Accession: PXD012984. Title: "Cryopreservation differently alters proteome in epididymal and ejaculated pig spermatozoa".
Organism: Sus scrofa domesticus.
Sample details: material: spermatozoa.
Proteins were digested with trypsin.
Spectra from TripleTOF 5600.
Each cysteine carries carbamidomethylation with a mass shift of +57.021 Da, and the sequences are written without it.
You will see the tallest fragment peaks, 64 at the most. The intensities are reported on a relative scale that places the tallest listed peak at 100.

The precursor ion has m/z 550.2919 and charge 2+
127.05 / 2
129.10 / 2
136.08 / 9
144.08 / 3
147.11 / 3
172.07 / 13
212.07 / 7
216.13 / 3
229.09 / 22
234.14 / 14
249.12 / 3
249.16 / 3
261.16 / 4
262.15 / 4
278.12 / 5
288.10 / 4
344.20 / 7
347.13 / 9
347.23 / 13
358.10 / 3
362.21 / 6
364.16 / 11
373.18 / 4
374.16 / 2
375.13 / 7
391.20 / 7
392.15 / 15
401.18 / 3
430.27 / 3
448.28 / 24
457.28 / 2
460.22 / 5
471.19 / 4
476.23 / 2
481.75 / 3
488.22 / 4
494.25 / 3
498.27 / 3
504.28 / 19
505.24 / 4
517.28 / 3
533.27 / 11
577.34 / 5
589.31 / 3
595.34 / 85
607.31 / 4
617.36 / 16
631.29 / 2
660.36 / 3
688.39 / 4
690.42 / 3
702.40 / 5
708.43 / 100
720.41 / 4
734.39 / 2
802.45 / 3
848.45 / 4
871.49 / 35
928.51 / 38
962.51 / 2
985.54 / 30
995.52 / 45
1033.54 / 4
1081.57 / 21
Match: NGGYIFTLSK [very high]
Modifications: none
Elemental formula: C51H78N12O15
Calculated mass: 1098.5710 Da
Precursor mass error: -1.6 ppm
Share of listed intensity explained: 69%
Interpreted peaks:
129.10  y1-H2O
136.08  imm(Y)
144.08  a2
147.11  y1
172.07  b2
212.07  b3-NH3
216.13  y2-H2O
229.09  b3
234.14  y2
249.12  int. FT
261.16  int. IF
344.20  int. IFT-H2O
347.23  y3
362.21  int. IFT
364.16  a4
375.13  b4-NH3
391.20  int. GGYI
392.15  b4
430.27  y4-H2O
448.28  y4
488.22  b5-NH3
505.24  b5
577.34  y5-H2O
595.34  y5
690.42  y6-H2O
708.43  y6
871.49  y7
928.51  y8
985.54  y9